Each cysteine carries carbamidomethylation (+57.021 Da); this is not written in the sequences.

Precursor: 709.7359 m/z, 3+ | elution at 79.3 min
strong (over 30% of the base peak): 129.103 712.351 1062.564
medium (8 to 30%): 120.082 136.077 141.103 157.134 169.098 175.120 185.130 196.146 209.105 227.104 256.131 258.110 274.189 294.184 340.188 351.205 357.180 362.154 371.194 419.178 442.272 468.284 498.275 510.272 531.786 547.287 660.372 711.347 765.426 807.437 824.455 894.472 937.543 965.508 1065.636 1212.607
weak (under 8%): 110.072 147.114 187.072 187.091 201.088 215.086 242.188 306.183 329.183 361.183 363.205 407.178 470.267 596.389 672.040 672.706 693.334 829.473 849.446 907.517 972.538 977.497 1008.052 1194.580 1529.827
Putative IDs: {"IAEGVKPEIKPASFLGSEVR": "confident, 99%"}
PTMs: none; Monoisotopic mass: 2126.1736 Da; Error: +5.8 ppm; Intensity explained: 46%; From protein: Cytochrome b-c1 complex reductase subunit, mitochondrial (COR1, A0A1D8PP59); Protein's organism: Candida albicans; Neutral mass: 2126.186 Da; Order not shown by the fragments: P7-E8, G16-E18
Annotation: 120.082 (F immonium), 157.134 (a2), 175.120 (y1), 185.130 (b2), 256.131 (int. PAS), 258.110 (int. AEG), 274.189 (y2), 340.188 (int. PEI), 357.180 (int. AEGV), 371.194 (b4), 442.272 (a5), 468.284 (int. KPEI), 470.267 (b5), 531.786 (y10^2+), 547.287 (y5), 660.372 (y6), 672.040 (y19^3+), 765.426 (y14^2+), 807.437 (y7), 824.455 (b8), 829.473 (y15^2+), 894.472 (y8), 907.517 (y17^2+), 937.543 (b9), 965.508 (y9), 1062.564 (y10), 1065.636 (b10)

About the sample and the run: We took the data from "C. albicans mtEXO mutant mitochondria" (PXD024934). Sample from Candida albicans. Conditions of this sample: material: isolated mitochondria; extract: FASP trypsin digest. Digestion: trypsin. Which instrument and fragmentation? LTQ Orbitrap Elite and HCD.